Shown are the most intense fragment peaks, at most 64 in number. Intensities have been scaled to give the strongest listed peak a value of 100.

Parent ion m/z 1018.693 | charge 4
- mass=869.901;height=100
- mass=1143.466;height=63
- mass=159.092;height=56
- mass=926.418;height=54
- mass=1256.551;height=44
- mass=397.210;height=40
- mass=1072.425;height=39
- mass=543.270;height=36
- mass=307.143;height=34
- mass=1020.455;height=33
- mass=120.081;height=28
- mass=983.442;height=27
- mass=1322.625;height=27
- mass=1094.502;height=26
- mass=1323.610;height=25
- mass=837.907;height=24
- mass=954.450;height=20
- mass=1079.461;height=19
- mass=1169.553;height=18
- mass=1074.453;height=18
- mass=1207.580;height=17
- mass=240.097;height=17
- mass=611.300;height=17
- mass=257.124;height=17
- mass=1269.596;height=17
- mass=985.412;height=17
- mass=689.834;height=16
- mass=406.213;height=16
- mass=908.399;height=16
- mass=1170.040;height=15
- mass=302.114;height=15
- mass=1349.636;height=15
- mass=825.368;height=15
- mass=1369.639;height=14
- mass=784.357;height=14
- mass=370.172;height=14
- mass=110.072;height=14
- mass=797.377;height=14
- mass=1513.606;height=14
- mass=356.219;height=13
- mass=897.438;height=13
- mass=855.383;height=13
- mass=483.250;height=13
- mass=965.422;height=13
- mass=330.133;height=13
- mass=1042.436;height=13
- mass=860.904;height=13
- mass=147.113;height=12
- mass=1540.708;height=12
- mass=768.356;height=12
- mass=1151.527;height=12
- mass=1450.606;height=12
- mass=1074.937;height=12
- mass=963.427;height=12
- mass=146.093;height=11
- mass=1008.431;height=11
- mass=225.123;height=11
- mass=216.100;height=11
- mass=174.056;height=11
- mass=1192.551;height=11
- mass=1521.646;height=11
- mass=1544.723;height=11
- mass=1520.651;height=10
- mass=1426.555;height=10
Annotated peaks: 147.11 -> y1, 307.14 -> y2, 406.21 -> y3, 543.27 -> y4, 963.43 -> y7, 1426.56 -> y11, 1513.61 -> y12, 1074.45 -> y18++, 257.12 -> b2, 1323.61 -> b23++, 1042.44 -> y18-CH4SO++, 240.10 -> b2-NH3, 768.36 -> b6-NH3, 855.38 -> b7-NH3, 926.42 -> b8-NH3, 1094.50 -> b10-NH3, 1207.58 -> b11-NH3, 1322.63 -> b12-NH3, 797.38 -> b14-NH3++, 954.45 -> b16-NH3++, 397.21 -> PALD internal, 110.07 -> immonium H, 120.08 -> immonium F, 159.09 -> immonium W
Peptide call: QQFPFHSAPALDVD[Carbamidomethyl]WQSNNTFASC[Carbamidomethyl]STDM[Oxidation]C[Carbamidomethyl]IHVC[Carbamidomethyl]K - unlikely or QQFPFH[Carbamidomethyl]SAPALDVDWQSNNTFASC[Carbamidomethyl]STDM[Oxidation]C[Carbamidomethyl]IHVC[Carbamidomethyl]K - unlikely or QQFPFHSAPALD[Carbamidomethyl]VDWQSNNTFASC[Carbamidomethyl]STDM[Oxidation]C[Carbamidomethyl]IHVC[Carbamidomethyl]K - unlikely
The peaks do not settle the modification site.
Measured neutral mass: 4070.743 Da

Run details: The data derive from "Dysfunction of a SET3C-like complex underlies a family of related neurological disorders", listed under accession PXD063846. Taxonomy: Mus musculus. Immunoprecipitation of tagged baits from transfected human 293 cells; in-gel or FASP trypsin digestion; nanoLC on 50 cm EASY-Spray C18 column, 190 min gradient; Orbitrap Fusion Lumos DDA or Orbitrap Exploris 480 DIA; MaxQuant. Sample details: strain: Flp-In T-REx 293; material: cells; genotype: TBLR1 knockout; treatment: bait: wild-type TBLR1-mCherry. The proteins had been digested by trypsin. Fragmentation used: HCD.